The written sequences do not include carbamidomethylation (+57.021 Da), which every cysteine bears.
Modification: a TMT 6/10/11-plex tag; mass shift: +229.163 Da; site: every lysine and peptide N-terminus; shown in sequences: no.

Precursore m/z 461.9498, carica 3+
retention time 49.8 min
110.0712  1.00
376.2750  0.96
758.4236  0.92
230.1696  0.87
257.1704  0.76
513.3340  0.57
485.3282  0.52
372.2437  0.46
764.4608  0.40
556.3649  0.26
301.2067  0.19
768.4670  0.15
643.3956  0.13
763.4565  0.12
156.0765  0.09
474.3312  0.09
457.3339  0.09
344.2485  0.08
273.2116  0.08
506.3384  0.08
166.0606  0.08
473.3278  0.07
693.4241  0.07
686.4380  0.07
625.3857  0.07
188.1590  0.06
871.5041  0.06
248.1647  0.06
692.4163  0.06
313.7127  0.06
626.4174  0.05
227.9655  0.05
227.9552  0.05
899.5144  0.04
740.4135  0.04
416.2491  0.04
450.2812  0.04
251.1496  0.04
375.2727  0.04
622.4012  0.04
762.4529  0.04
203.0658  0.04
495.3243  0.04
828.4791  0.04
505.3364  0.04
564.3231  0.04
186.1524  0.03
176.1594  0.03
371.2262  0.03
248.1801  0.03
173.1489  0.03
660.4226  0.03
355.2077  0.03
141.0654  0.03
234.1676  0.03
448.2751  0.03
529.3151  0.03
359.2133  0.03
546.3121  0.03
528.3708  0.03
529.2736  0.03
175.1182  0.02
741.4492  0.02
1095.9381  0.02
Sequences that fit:
1. AAIASDIHK | 0.99
Modifications: only the fixed ones
Formula: C56[13C]8H108N14[15N]2O17
Intensity explained: 78%
Cleavages seen: 8 of 8
Residues whose order the peaks leave open: none
Fragment matches:
376.28  y1 +K
513.33  y2 +H
257.17  y2++
626.42  y3 +I
313.71  y3++
741.45  y4 +D
371.23  y4++
828.48  y5 +S
899.51  y6 +A
301.21  b1 +A
372.24  b2 +A
485.33  b3 +I
556.36  b4 +A
643.40  b5 +S
758.42  b6 +D
871.50  b7 +I
495.32  y2-H2O
625.39  b5-H2O
740.41  b6-H2O
273.21  a1
344.25  a2
457.33  a3
528.37  a4
692.42  prec++
203.07  int SD
251.15  int IH
110.07  imm. H
230.17  intact tag

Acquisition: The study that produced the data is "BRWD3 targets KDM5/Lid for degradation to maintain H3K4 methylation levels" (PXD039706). The sample is from Drosophila melanogaster. Recorded for this sample: material: embryos; time: 18-24 h after egg laying; extract: anti-HA immunoprecipitation; mixed conditions: BRWD3-HA IP and Oregon-R control IP, 3 replicates each. Proteolysis: trypsin. Spectra were recorded on Orbitrap Fusion using HCD fragmentation.